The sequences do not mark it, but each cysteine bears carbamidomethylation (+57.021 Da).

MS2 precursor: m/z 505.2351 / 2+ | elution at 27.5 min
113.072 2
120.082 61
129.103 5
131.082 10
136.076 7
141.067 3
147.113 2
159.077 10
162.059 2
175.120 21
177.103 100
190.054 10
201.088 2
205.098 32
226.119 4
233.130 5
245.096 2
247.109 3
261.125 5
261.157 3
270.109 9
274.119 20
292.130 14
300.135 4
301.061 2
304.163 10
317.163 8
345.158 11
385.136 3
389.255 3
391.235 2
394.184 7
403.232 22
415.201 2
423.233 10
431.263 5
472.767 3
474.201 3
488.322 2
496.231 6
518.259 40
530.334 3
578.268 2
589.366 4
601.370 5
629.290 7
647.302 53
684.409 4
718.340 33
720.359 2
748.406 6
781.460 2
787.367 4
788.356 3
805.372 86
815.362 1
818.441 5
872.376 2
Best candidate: GFSAEDVQ(+0.98)R (secure, 99%)
Mods: deamidation on Q8 | Chemical formula: C42H64N12O17 | Theoretical neutral mass: 1008.4512 Da | Matched intensity: 79% | Bond coverage: 7 of 8 | Source protein: tRNA 2'-phosphotransferase 1 (TRPT1, Q86TN4) | Precursor neutral mass: 1008.456 Da | Order not fixed by the main ion series: G1-F2
What each peak is:
113.072 2 none
120.082 61 F immonium
129.103 5 none
131.082 10 int SA-CO
136.076 7 none
141.067 3 int SA-H2O
147.113 2 none
159.077 10 int SA
162.059 2 none
175.120 21 y1+
177.103 100 a2+
190.054 10 none
201.088 2 int AE
205.098 32 b2+
226.119 4 none
233.130 5 none
245.096 2 none
247.109 3 none
261.125 5 none
261.157 3 none
270.109 9 none
274.119 20 b3-H2O+
292.130 14 b3+
300.135 4 none
301.061 2 none
304.163 10 y2+
317.163 8 none
345.158 11 b4-H2O+
385.136 3 none
389.255 3 none
391.235 2 none
394.184 7 y7-H2O++
403.232 22 y3+
415.201 2 none
423.233 10 none
431.263 5 none
472.767 3 none
474.201 3 b5-H2O+
488.322 2 none
496.231 6 p-H2O++
518.259 40 y4+
530.334 3 none
578.268 2 none
589.366 4 none
601.370 5 none
629.290 7 y5-H2O+
647.302 53 y5+
684.409 4 none
718.340 33 y6+
720.359 2 none
748.406 6 none
781.460 2 none
787.367 4 y7-H2O+
788.356 3 none
805.372 86 y7+
815.362 1 none
818.441 5 none
872.376 2 none

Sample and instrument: The sample material stems from Homo sapiens. Digestion protease: trypsin. The data were collected using HCD fragmentation.